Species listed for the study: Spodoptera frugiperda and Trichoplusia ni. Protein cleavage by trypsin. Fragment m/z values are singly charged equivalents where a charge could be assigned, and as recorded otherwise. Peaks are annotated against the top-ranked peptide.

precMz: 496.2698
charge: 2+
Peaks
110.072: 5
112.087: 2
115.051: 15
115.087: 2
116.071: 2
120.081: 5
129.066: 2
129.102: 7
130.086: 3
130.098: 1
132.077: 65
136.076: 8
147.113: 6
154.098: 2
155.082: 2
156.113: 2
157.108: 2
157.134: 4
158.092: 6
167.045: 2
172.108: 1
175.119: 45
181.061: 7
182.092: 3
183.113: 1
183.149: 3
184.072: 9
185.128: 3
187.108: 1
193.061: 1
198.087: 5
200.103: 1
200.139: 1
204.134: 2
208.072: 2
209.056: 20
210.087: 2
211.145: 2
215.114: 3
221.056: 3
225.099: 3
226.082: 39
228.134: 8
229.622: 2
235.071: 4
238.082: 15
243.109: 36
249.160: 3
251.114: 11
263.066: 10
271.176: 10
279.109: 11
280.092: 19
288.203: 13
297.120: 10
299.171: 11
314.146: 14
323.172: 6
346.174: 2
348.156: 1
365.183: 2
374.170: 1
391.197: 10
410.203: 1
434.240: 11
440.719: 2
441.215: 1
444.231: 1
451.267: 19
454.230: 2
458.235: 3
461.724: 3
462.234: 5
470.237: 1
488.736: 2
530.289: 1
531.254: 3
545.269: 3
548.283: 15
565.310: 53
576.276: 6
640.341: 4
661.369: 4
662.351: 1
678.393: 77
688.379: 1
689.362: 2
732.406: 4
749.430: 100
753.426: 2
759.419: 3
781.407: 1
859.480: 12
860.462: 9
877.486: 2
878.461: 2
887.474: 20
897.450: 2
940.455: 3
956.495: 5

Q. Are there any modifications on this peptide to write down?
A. None.

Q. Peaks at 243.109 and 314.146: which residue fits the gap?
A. A difference of 71.037 is observed; it matches alanine (A), residue mass 71.037.

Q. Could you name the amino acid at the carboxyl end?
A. It is arginine (R).

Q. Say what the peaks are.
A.
mz,ion
175.119,y1
288.203,y2
451.267,y3
565.310,y4
678.393,y5
749.430,y6
877.486,y7
243.109,b2
314.146,b3
157.108,y1-H2O
158.092,y1-NH3
271.176,y2-NH3
434.240,y3-NH3
548.283,y4-NH3
661.369,y5-NH3
732.406,y6-NH3
860.462,y7-NH3
225.099,b2-H2O
226.082,b2-NH3
297.120,b3-NH3
410.203,b4-NH3
215.114,a2
157.134,int. AL-CO
172.108,int. QA-CO
185.128,int. AL
200.103,int. QA
200.139,int. LN-CO
228.134,int. LN
299.171,int. ALN
391.197,int. LNY
462.234,int. ALNY
112.087,R-NH3 immonium
136.076,Y immonium

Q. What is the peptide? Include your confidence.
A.
1) NQALNYLR [0.99]

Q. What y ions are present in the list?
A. y1, y2, y3, y4, y5, y6 and y7.

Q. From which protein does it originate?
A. Charged multivesicular body protein 1b isoform X1 (LOC118281072, A0A9R0DJT6, Spodoptera frugiperda), residues 62 to 69; it is shared, with other genes numbering 1.